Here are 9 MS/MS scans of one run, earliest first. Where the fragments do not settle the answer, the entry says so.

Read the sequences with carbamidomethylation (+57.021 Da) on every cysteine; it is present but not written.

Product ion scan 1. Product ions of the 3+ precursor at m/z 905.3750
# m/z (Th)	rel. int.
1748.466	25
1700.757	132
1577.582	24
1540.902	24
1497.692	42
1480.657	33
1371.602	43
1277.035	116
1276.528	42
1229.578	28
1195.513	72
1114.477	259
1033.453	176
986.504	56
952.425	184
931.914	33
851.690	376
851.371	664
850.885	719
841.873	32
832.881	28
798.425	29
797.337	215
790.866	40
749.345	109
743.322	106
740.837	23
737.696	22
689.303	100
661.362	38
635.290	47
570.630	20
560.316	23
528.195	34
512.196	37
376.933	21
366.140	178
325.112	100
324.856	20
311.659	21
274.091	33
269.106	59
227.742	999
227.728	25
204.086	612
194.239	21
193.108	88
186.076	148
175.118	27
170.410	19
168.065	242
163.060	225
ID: HMNETSHTQGSLR carrying about 1216 Da of N-glycan of unsettled composition (prob. 0.90)
Peaks accounted for: 850.89 Y1++ | 204.09 HexNAc | 1114.48 Y4++ | 168.07 HexNAc-2H2O | 797.34 Y5+++ | 952.43 Y2++ | 366.14 HexHexNAc | 1033.45 Y3++ | 186.08 HexNAc-H2O | 1700.76 Y1 | 749.35 Y0++ | 743.32 Y4+++ | 689.30 Y3+++ | 1195.51 Y5++ | 269.11 b2 | 986.50 y9 | 635.29 Y2+++ | 1497.69 Y0 | 661.36 y6 | 512.20 b4 | 528.20 Hex2HexNAc | 798.43 y7 | 1229.58 y11 | 175.12 y1 | 560.32 y5

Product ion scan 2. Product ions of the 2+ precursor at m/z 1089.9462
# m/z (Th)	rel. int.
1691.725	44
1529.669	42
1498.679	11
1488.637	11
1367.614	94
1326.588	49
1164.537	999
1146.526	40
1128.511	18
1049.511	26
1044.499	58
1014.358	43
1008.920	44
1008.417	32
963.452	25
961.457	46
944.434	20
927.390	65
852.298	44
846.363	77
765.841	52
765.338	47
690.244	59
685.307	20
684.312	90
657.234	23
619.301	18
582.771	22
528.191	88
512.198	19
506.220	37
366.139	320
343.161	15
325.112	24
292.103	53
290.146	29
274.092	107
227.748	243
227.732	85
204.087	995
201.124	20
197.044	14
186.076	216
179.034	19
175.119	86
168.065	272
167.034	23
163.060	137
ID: DLNISEDR plus an N-glycan near 1216 Da; its composition is open, taking the precursor as the M+1 isotope peak (prob. 0.90)
Peaks accounted for: 1164.54 Y1 | 204.09 HexNAc | 366.14 HexHexNAc | 168.07 HexNAc-2H2O | 186.08 HexNAc-H2O | 1367.61 Y2 | 684.31 Y2++ | 528.19 Hex2HexNAc | 175.12 y1 | 846.36 Y4++ | 927.39 Y5++ | 765.84 Y3++ isotope | 765.34 Y3++ | 961.46 Y0 | 1691.73 Y4 | 1529.67 Y3 | 506.22 y4 | 290.15 y2 | 582.77 Y1++ | 201.12 a2 | 619.30 y5 | 343.16 b3

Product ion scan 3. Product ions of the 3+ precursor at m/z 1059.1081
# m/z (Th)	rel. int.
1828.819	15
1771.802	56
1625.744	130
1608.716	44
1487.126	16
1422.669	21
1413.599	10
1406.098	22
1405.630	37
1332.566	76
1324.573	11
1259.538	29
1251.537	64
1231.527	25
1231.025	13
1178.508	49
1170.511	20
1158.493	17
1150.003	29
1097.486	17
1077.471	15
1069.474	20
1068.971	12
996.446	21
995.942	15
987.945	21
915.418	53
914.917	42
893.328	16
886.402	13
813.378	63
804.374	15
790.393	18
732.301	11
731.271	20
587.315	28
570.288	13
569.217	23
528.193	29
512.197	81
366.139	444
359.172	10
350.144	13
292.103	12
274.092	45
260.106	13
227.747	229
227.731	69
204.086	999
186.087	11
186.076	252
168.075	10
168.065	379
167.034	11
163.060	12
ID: QMVENFSPNQTK plus an N-glycan near 1753 Da; its composition is open (prob. 0.90)
Peaks accounted for: 204.09 HexNAc | 366.14 HexHexNAc | 168.07 HexNAc-2H2O | 186.08 HexNAc-H2O | 1625.74 Y1 | 512.20 HexHexNAcFuc | 813.38 Y1++ | 1771.80 Y1+Fuc | 915.42 b8-H2O | 914.92 Y2++ | 1259.54 b11-NH3 | 528.19 Hex2HexNAc | 587.32 y5 | 996.45 Y3++ isotope | 1422.67 Y0 | 987.95 Y2+Fuc++ | 1158.49 b10-NH3 | 804.37 y7-NH3 | 1828.82 Y2 | 995.94 Y3++ | 260.11 b2 | 886.40 Y1+Fuc++ | 570.29 y5-NH3 | 732.30 b6-NH3 | 359.17 b3

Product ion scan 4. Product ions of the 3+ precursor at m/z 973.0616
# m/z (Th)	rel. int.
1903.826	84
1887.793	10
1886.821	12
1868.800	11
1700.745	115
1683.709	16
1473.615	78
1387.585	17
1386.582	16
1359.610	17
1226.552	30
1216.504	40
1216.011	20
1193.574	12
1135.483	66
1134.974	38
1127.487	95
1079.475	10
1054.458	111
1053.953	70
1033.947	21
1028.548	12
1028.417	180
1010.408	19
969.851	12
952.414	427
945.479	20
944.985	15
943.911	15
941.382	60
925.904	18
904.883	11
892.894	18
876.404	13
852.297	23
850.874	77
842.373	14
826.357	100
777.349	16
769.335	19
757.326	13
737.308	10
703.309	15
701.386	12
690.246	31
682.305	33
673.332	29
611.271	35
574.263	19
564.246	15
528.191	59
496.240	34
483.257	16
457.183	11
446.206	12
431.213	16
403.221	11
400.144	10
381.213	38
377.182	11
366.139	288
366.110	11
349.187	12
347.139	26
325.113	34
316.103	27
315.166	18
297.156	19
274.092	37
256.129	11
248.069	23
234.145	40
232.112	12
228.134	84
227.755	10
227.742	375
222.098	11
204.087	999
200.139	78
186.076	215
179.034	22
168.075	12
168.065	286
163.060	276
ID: N[Glycan:HexNAc2Hex5]ISCVVSDGSADDFSK (prob. 0.90)
Peaks accounted for: 204.09 HexNAc | 952.41 Y1++ | 366.14 HexHexNAc | 168.07 HexNAc-2H2O | 186.08 HexNAc-H2O | 1028.42 y10 | 1700.75 Y0 | 1054.46 Y2++ isotope | 826.36 y8 | 1127.49 y11 | 228.13 b2 | 1903.83 Y1 | 1473.62 y14 | 200.14 a2 | 850.87 Y0++ | 1053.95 Y2++ | 1135.48 Y3++ isotope | 941.38 y9 | 528.19 Hex2HexNAc | 234.15 y2 | 1216.50 Y4++ isotope | 381.21 y3 | 1134.97 Y3++ | 611.27 y5 | 496.24 y4 | 682.31 y6 | 1226.55 y12 | 673.33 b6 | 347.14 int SCV | 248.07 int SC | 1216.01 Y4++ | 1010.41 y10-H2O | 574.26 b5 | 297.16 b3-H2O | 769.34 y7 | 315.17 b3 | 1387.59 y13 isotope | 1386.58 y13 | 564.25 y11++ | 446.21 int SCVV | 457.18 b4-H2O | 737.31 y14++

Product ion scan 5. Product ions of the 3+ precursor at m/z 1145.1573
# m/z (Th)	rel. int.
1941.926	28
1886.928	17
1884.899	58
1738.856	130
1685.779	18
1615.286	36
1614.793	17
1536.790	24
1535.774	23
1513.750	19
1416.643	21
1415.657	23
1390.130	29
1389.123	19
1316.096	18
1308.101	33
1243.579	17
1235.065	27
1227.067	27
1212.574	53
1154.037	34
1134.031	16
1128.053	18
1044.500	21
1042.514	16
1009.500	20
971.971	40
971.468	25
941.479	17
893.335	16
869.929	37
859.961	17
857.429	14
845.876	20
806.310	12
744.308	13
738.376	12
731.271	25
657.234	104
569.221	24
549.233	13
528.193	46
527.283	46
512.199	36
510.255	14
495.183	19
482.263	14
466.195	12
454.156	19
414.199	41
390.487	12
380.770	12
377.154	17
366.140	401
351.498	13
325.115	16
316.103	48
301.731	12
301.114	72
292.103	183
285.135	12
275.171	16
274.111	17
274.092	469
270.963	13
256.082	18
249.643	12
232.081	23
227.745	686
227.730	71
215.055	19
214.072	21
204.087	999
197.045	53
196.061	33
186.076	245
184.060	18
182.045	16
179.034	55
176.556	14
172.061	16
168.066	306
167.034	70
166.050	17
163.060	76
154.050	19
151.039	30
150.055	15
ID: DGQLLPSSN[Glycan:HexNAc4Hex4Fuc1NeuAc1]YSNIK (prob. 0.90)
Peaks accounted for: 204.09 HexNAc | 274.09 NeuAc-H2O | 366.14 HexHexNAc | 168.07 HexNAc-2H2O | 186.08 HexNAc-H2O | 292.10 NeuAc | 1738.86 Y1 | 657.23 HexHexNAcNeuAc | 301.11 b3 | 1884.90 Y1+Fuc | 528.19 Hex2HexNAc | 527.28 b5 | 414.20 b4 | 971.97 Y2++ isotope | 869.93 Y1++ | 512.20 HexHexNAcFuc | 1941.93 Y2 | 971.47 Y2++ | 1536.79 Y0 isotope | 1535.77 Y0 | 1044.50 Y2+Fuc++ | 1009.50 y9 | 510.26 b5-NH3 | 549.23 int PSSNY | 738.38 y6

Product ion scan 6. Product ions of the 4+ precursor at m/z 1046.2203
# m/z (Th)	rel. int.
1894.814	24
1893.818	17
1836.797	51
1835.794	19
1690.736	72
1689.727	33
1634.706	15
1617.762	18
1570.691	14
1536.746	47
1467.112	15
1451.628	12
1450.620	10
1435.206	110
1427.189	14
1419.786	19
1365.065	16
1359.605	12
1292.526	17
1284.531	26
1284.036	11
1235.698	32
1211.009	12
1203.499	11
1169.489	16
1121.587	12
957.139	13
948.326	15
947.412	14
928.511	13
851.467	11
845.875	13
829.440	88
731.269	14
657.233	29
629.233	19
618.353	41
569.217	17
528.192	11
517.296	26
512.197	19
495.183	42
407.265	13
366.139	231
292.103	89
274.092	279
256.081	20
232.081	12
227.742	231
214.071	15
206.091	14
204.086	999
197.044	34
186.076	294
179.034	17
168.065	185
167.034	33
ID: no peptide assigned

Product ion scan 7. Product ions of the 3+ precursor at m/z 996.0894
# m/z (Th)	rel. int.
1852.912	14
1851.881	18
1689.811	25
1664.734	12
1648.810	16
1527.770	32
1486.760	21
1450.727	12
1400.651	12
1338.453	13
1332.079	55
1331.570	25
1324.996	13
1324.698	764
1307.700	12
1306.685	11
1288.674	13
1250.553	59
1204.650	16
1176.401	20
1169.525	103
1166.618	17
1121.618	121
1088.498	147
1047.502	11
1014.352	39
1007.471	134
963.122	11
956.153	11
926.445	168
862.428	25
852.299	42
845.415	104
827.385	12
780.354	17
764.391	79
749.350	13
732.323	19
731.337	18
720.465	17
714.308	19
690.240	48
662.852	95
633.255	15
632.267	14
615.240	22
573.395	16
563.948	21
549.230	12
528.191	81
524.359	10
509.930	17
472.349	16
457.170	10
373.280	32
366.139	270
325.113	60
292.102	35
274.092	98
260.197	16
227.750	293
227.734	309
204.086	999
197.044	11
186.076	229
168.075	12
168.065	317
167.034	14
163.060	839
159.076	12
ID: SAENFTVLIK carrying about 1865 Da of N-glycan of unsettled composition (prob. 0.90)
Peaks accounted for: 204.09 HexNAc | 1324.70 Y1 | 168.07 HexNAc-2H2O | 366.14 HexHexNAc | 186.08 HexNAc-H2O | 926.45 Y4++ | 1007.47 Y5++ | 1121.62 Y0 | 662.85 Y1++ | 528.19 Hex2HexNAc | 764.39 Y2++ | 373.28 y3 | 1527.77 Y2 | 862.43 b8 | 563.95 Y3+++ | 732.32 b7-NH3 | 1851.88 Y4 | 731.34 b7-H2O | 509.93 Y2+++ | 720.47 y6 | 573.40 y5 | 472.35 y4 | 260.20 y2 | 633.26 b6-NH3 | 632.27 b6-H2O | 749.35 b7 | 549.23 b5 | 159.08 b2

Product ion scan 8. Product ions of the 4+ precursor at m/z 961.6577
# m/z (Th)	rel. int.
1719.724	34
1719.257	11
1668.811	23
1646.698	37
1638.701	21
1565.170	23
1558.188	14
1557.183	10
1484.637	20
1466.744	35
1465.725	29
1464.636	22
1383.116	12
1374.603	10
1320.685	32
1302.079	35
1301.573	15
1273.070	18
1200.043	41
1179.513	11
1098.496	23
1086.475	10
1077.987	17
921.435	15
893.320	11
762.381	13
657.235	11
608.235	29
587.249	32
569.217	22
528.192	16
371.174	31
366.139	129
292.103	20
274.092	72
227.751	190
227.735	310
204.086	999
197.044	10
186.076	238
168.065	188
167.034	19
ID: CPLTDPQVSNYSLIECDGK carrying about 1648 Da of N-glycan of unsettled composition (prob. 0.90)
Peaks accounted for: 204.09 HexNAc | 186.08 HexNAc-H2O | 168.07 HexNAc-2H2O | 366.14 HexHexNAc | 1200.04 Y1++ | 1302.08 Y2++ isotope | 587.25 b5 | 371.17 b3 | 608.24 y5 | 1098.50 Y0++ | 1273.07 Y1+Fuc++ | 528.19 Hex2HexNAc | 921.44 y8 | 1301.57 Y2++ | 1374.60 Y2+Fuc++

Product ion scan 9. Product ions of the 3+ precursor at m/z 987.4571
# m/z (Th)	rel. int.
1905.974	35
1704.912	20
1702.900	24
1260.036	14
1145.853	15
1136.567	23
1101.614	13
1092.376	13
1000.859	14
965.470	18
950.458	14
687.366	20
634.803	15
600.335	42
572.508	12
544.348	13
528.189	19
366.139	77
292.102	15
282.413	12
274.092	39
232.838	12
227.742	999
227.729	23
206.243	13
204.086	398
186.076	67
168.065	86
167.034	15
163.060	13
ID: NCTLLLSTLSPELGGK plus an N-glycan near 1257 Da; its composition is open (prob. 0.90)
Peaks accounted for: 204.09 HexNAc | 168.07 HexNAc-2H2O | 366.14 HexHexNAc | 186.08 HexNAc-H2O | 600.34 y6 | 1905.97 Y1 | 1702.90 Y0 | 687.37 y7 | 528.19 Hex2HexNAc | 1101.61 y11

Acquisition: For digestion, trypsin was used. Fragmentation was done with HCD.